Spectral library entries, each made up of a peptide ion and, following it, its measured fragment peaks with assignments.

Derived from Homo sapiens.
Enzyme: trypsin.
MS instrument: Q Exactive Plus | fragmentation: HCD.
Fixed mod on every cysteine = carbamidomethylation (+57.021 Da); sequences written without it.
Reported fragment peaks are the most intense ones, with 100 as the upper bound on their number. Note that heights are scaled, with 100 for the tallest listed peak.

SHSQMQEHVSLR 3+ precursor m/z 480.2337
101.0714(8) "immonium Q" | 102.0552(5) "immonium E" | 104.0532(10) "immonium M"
105.0663(15) | 110.0715(94) "immonium H" | 110.0793(2)
111.0558(2) | 116.0711(2) | 122.0716(2)
129.0655(2) | 129.1026(8) | 130.0862(4)
147.1125(4) | 150.0659(2) | 152.0815(10)
158.0921(5) "y1-NH3" | 166.0609(12) | 167.0928(12)
173.1282(2) "SL-CO internal" | 175.1187(24) "y1" | 179.0926(11)
180.0766(5) | 181.0605(8) | 190.0609(2)
195.0879(13) | 197.1030(24) "a2" | 198.0874(4) "SQ-H2O internal"
199.0712(5) | 201.1238(2) "SL internal" | 207.0875(10) "b2-H2O"
208.0714(27) | 209.1387(4) "HV-CO internal" | 216.0977(43) "SQ internal"
225.0979(100) "b2" | 228.1342(5) | 237.1341(4) "HV internal"
239.1129(2) "EH-CO internal" | 243.0790(2) | 248.1181(2)
249.0985(2) "EH-H2O internal" | 258.1088(4) "QE internal" | 260.1061(2) "QM internal"
264.1091(2) | 267.1071(2) "EH internal" | 271.1764(2) "y2-NH3"
276.1087(2) | 288.2025(4) "y2" | 294.1187(5) "b3-H2O"
306.1842(19) "y5 2+" | 312.1297(8) "b3" | 347.1382(2) "SQM internal"
361.6993(2) "y6-H2O 2+" | 364.1637(2) | 375.2347(47) "y3"
389.1454(4) "MQE internal" | 422.1758(5) "b4-H2O" | 425.7299(5) "y7-H2O 2+"
426.2224(7) "y7-NH3 2+" | 439.5468(2) | 440.1902(8) "b4"
445.2184(12) | 451.2213(26) "y11 3+" | 451.8883(5)
453.2165(4) | 456.2914(2) "y4-H2O" | 460.1938(2)
462.5552(7) | 468.2310(2) | 468.5549(5)
469.1993(4) | 471.2483(2) | 474.2309(11) "prec-H2O 3+"
474.3023(44) "y4" | 482.7345(2) | 483.1941(7) "b8 2+"
500.2545(15) "y8 2+" | 546.7662(2) | 555.2811(9) "y9-H2O 2+"
555.7736(9) "y9-NH3 2+" | 564.2803(5) "y9 2+" | 569.7698(2)
571.2257(7) "b5" | 581.2751(6) | 590.2792(2)
598.7900(6) "y10-H2O 2+" | 604.2380(2) | 607.7993(32) "y10 2+"
611.3622(36) "y5" | 612.7938(2) | 634.3018(4)
699.2838(2) "b6" | 713.2947(2) | 722.3868(3) "y6-H2O"
733.3759(7) | 740.4032(28) "y6" | 741.2913(6)
828.3296(5) "b7" | 851.4345(5) "y7-NH3" | 868.4620(23) "y7"
999.5037(23) "y8"
Match probability: 99%